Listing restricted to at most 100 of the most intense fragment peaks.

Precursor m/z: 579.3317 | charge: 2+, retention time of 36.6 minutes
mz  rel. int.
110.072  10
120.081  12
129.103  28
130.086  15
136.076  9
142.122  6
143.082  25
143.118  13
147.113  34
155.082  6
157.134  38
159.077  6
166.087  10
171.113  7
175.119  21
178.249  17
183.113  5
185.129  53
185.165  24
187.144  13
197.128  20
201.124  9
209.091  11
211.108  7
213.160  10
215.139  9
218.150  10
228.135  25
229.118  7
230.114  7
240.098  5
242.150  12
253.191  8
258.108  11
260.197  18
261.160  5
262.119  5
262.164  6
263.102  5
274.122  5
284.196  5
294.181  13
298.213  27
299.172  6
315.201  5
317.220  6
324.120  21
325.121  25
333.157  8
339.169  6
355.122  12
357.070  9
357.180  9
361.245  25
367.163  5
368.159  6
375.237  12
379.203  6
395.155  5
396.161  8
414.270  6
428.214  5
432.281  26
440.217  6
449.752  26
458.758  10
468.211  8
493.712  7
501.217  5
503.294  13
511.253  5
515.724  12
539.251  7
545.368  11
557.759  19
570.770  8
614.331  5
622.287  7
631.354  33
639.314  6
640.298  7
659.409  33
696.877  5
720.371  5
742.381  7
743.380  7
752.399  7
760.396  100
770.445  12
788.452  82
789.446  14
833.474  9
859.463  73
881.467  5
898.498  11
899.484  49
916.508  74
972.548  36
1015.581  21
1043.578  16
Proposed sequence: AAVQENLATLK
Confidence: confident, 99%
Alternative assignments: none in contention
Precursor error: +3.2 ppm; Intensity explained: 35%; Backbone bonds with an ion: 9 of 10; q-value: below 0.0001; Protein match: Coenzyme A biosynthesis bifunctional protein CoaBC (coaBC, Q2RK29); Position in protein: 133-143; Observed mass: 1156.649 Da; Order taken from the database: none
Fragment annotation: y7 = 788.45, y8 = 916.51, y8-NH3 = 899.48, y1 = 147.11, y6 = 659.41, y1-H2O = 129.10, y4 = 432.28, y8-H2O(2+) = 449.75, y3 = 361.25, b2 = 143.08, y9 = 1015.58, y2 = 260.20, y1-NH3 = 130.09, y7-H2O = 770.45, b3 = 242.15, y8-H2O = 898.50, y5 = 545.37, y8(2+) = 458.76, internal VQE = 357.18, y4-H2O = 414.27, internal VQE-H2O = 339.17, internal AVQ = 299.17, internal AVQE = 428.21
Probable second peptide in the scan: LALVEQQTVR, charge 2, m/z 578.84; its peaks: y1 = 175.12, b2 = 185.13, b3 = 298.21, y3 = 375.24, y4 = 503.29, y5 = 631.35, y6 = 760.40, y7 = 859.46, y8 = 972.55, y9 = 1043.58

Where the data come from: Origin (species): Moorella thermoacetica ATCC 39073. Conditions of this sample: strain: ATCC 39073. The protease here was trypsin. Acquired on Orbitrap Fusion Lumos with HCD.